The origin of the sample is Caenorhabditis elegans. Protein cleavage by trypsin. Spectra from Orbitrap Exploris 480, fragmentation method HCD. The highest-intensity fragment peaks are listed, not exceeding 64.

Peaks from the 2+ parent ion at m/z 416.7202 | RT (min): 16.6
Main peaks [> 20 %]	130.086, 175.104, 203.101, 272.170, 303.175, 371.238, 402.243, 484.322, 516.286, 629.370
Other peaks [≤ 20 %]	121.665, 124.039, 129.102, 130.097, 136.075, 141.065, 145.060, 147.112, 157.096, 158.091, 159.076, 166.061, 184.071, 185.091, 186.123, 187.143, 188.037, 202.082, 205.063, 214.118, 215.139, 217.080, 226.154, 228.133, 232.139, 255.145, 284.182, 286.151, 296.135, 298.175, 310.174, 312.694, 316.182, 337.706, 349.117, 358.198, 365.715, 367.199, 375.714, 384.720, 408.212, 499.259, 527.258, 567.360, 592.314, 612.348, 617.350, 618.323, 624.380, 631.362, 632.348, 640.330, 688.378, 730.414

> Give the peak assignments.
y2 at 272.170; y3 at 371.238; y4 at 484.322; y5 at 631.362; y5++ at 316.182; y6 at 688.378; b2 at 145.060; b3 at 202.082; b4 at 349.117; y1-NH3 at 158.091; y2-NH3 at 255.145; y5-CH4SO at 567.360; y5-CH4SO++ at 284.182; y6-CH4SO at 624.380; b3-H2O at 184.071; precursor-CH4SO++ at 384.720

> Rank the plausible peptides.
GSGM(ox)LVPR
Confidence: 99%

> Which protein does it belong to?
Yeast SEC homolog (sec-24.2, Q23368), residues 784 to 791.

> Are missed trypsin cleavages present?
Missed cleavages: none.

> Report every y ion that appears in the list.
y2, y3, y4, y5 and y6.